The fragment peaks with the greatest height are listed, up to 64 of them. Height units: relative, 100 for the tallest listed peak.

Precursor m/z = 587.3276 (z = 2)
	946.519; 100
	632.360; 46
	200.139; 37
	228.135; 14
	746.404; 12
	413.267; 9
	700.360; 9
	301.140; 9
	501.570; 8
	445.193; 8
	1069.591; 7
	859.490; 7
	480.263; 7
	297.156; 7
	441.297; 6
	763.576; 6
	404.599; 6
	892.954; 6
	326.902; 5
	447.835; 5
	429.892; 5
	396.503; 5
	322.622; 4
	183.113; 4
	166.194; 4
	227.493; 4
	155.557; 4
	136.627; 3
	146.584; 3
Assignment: NLSLNPSSTLK
Match probability: 0.90
Modifications: none | Elemental formula: C50H88N14O18 | Calculated mass: 1172.6401 Da | Error: +0.5 ppm | Share of listed intensity explained: 63% | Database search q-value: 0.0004 | Precursor neutral mass: 1172.641 Da
Explained peaks: 200.139: a2, 228.135: b2, 297.156: b3-H2O, 632.360: y6, 746.404: y7, 859.490: y8, 946.519: y9

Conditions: In terms of species, the sample is from Arabidopsis thaliana. The sample: strain: Col-0; extract: anti-YFP co-immunoprecipitate. The protease here was trypsin. The peptides were measured on Q Exactive. Fragments with a clear isotope pattern were recalculated as singly charged ions.